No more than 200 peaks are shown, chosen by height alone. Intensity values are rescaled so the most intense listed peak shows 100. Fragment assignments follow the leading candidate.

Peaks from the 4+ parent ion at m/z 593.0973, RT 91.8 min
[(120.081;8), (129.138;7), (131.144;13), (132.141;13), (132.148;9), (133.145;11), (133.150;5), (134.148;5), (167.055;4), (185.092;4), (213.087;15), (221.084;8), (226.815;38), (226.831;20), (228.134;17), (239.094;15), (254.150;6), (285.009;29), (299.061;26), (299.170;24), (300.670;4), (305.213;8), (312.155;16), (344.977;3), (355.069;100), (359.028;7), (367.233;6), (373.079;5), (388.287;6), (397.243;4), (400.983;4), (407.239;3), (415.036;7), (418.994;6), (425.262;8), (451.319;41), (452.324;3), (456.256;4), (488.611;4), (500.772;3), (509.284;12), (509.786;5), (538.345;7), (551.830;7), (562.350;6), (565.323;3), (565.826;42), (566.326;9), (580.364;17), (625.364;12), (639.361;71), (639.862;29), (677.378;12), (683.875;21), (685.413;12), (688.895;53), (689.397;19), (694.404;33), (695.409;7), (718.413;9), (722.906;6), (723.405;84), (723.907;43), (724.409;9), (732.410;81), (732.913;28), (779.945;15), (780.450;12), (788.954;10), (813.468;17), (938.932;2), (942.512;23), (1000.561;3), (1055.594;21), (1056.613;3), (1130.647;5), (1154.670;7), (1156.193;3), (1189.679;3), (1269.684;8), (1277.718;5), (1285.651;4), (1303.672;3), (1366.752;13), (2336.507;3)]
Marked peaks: 723.405 b10-H2O(2+), 732.410 b10(2+), 639.361 b8(2+), 688.895 b9(2+), 723.907 b10-H2O(2+) 13C, 565.826 b7(2+), 451.319 y1, 694.404 y3, 639.862 b8(2+) 13C, 732.913 b10(2+) 13C, 689.397 b9(2+) 13C, 580.364 y2, 779.945 b11-H2O(2+), 131.144 tag reporter, 132.141 tag reporter, 509.284 b6(2+), 780.450 b11-H2O(2+) 13C, 677.378 y3-NH3, 133.145 tag reporter, 788.954 b11(2+), 132.148 tag reporter, 724.409 b10-H2O(2+) 13C2, 566.326 b7(2+) 13C, 120.081 imm. F, 305.213 cleaved tag, 129.138 tag reporter, 695.409 y3 13C, 562.350 y2-H2O, 133.150 tag reporter, 134.148 tag reporter, 1130.647 b7, 509.786 b6(2+) 13C, 1277.718 b8, 397.243 y4(2+), 452.324 y1 13C, 500.772 b6-NH3(2+)
Candidate: [TMTpro]-ANRLEELFVSLVNEK[TMTpro] (confident)
Modifications: a TMTpro tag on the N-terminus and a TMTpro tag on K15; Intensity explained: 56%; Cleavages seen: 9 of 14; Neutral mass: 2368.360 Da; Order not fixed by the main ion series: A1-E6

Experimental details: Proteolytic enzyme: trypsin. Acquisition instrument: Orbitrap Fusion Lumos.